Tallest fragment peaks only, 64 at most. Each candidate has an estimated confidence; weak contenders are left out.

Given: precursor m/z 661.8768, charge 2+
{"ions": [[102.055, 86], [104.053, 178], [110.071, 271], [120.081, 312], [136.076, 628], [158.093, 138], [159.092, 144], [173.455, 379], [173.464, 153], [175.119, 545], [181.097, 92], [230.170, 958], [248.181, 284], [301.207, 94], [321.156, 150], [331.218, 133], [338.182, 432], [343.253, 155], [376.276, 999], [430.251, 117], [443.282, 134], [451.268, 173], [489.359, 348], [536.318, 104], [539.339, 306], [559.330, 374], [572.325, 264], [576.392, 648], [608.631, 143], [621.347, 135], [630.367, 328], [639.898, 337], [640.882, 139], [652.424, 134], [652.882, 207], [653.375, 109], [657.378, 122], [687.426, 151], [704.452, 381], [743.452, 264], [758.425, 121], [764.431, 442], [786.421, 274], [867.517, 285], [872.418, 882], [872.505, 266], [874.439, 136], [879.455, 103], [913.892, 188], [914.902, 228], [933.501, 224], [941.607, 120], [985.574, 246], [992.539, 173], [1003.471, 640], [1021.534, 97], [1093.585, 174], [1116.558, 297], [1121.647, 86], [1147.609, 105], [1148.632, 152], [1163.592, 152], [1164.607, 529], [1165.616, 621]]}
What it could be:
1. [TMT6plex]-TLDAIELYR (99%)
Mods: a TMT 6/10/11-plex tag on the N-terminus | Molecular formula: C57[13C]4H100N13[15N]O18 | Bond coverage: 8 of 8 | Source protein: WD repeat-containing protein 35 (WDR35, Q9P2L0) | Location: 930-938 | Order taken from the database: none
Fragment annotation: 102.06 [imm(E)], 136.08 [imm(Y)], 158.09 [y(1)-NH3], 175.12 [y(1)], 230.17 [whole tag], 321.16 [y(2)-NH3], 331.22 [b(1)], 338.18 [y(2)], 451.27 [y(3)], 559.33 [b(3)], 630.37 [b(4)], 652.88 [p-H2O++], 653.38 [p-NH3++], 743.45 [b(5)], 764.43 [y(6)], 872.51 [b(6)], 879.46 [y(7)], 985.57 [b(7)], 992.54 [y(8)], 1148.63 [b(8)]
Apparently also in the isolation window: [TMT6plex]-NVEGQDMLYQSLK[TMT6plex], 3+, precursor 661.69. Ions: 376.28 [y(1)], 443.28 [b(2)], 489.36 [y(2)], 572.33 [b(3)], 576.39 [y(3)], 704.45 [y(4)], 867.52 [y(5)], 1003.47 [b(7)], 1116.56 [b(8)]

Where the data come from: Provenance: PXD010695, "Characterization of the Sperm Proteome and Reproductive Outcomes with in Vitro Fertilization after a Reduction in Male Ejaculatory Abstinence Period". The sample is from Homo sapiens. Recorded for this sample: material: sperm from semen; clinical group: normal. The proteins underwent trypsin digestion. MS2 spectra: HCD, acquired on Orbitrap Fusion.